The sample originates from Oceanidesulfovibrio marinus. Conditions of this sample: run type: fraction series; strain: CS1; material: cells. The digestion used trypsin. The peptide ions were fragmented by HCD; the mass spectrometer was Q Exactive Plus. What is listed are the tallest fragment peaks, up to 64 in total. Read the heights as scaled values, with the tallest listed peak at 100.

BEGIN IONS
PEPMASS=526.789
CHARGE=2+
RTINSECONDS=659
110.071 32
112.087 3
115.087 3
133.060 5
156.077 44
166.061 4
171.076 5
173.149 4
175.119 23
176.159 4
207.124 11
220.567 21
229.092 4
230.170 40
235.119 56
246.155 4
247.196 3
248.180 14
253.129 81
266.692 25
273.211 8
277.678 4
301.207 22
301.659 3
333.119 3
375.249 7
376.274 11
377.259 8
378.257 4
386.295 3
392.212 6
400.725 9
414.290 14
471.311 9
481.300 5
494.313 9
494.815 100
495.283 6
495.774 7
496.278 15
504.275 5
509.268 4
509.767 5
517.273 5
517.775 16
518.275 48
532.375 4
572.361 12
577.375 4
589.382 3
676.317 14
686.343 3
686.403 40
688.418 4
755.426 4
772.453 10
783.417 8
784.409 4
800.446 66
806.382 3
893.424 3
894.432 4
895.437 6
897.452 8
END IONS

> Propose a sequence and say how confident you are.
1) [TMT6plex]-AIGTNNPH [0.99]

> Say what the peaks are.
ion	m/z
Imm-H	110.07
y1+	156.08
internal NN	229.09
cleaved tag	230.17
y2-H2O+	235.12
y2+	253.13
a1+	273.21
b1+	301.21
a2+	386.30
b2+	414.29
b3+	471.31
prec-NH3++	518.28
b4+	572.36
b5+	686.40
a6+	772.45
b6-NH3+	783.42
b6+	800.45